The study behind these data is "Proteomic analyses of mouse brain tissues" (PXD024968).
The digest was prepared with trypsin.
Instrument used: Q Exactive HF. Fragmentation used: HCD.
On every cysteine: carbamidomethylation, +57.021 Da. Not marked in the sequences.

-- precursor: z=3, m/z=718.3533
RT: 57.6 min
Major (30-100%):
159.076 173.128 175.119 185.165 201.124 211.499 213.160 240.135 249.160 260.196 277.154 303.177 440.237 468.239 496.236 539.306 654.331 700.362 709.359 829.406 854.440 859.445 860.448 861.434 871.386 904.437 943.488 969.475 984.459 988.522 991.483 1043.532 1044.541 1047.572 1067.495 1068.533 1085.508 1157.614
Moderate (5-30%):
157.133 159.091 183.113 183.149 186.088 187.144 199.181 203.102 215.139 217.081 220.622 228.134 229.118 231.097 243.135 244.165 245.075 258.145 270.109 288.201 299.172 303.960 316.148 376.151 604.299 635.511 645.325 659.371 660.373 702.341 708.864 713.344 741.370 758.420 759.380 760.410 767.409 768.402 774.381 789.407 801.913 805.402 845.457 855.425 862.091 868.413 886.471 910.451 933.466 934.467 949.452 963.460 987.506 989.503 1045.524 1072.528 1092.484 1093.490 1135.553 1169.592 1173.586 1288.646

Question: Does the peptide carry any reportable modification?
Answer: No, none.

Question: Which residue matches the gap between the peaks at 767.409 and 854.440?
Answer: The observed gap, 87.031, agrees with the residue mass of serine (S), 87.032.

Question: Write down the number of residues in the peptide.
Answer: Its length is 19 residues.

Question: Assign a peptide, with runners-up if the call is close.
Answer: LNMHPYDLTVDSLDVHAGR
How sure: 99%

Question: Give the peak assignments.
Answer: 175.119 = y1 | 303.177 = y3 | 440.237 = y4 | 220.622 = y4 2+ | 539.306 = y5 | 654.331 = y6 | 767.409 = y7 | 854.440 = y8 | 969.475 = y9 | 1068.533 = y10 | 1169.592 = y11 | 829.406 = y15 2+ | 963.460 = y17 2+ | 228.134 = b2 | 496.236 = b4 | 871.386 = b7 | 984.459 = b8 | 1085.508 = b9 | 1067.495 = b9-H2O | 468.239 = a4 | 316.148 = internal TVD | 376.151 = internal PYD

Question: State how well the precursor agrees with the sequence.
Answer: theoretical_mz=718.3530; error=+0.4 ppm.